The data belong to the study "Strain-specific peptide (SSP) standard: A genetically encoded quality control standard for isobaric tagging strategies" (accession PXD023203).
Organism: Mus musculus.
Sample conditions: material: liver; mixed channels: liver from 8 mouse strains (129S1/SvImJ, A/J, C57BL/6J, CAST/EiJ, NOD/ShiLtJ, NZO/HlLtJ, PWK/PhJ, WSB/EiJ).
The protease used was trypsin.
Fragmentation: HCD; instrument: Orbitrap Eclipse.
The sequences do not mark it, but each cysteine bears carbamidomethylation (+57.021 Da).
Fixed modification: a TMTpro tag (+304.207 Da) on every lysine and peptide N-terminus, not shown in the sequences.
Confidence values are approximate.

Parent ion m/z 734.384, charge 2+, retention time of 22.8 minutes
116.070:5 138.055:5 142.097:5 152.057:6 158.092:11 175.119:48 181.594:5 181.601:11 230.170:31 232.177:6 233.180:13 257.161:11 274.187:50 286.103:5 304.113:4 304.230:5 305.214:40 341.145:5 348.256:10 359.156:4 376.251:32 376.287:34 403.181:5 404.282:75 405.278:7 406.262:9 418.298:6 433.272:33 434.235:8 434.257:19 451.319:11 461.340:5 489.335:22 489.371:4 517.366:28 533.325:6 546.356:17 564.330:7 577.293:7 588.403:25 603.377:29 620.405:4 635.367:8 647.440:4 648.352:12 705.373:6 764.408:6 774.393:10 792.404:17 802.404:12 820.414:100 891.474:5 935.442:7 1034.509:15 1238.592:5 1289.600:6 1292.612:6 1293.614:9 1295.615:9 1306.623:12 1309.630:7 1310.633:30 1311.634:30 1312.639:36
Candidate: EVDGSVSSEVR
Reliability: 99%
Runners-up: none
Modified residues: only the fixed ones
Chemical formula: C54[13C]7H103N15[15N]2O24
Calculated mass: 1466.7537 Da
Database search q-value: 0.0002
Measured neutral mass: 1466.753 Da
Order not fixed by the main ion series: S7-E9
Labelled peaks: 158.092 -> y1-NH3, 175.119 -> y1, 257.161 -> y2-NH3, 274.187 -> y2, 286.103 -> internal SSE-H2O, 304.113 -> internal SSE, 305.214 -> tag ion, 359.156 -> internal VDGS, 403.181 -> internal VSSE, 406.262 -> a1, 434.257 -> b1, 533.325 -> b2, 577.293 -> y5, 648.352 -> b3, 705.373 -> b4, 764.408 -> a5, 774.393 -> b5-H2O, 792.404 -> b5, 802.404 -> y8-H2O, 820.414 -> y8, 891.474 -> b6, 935.442 -> y9, 1034.509 -> y10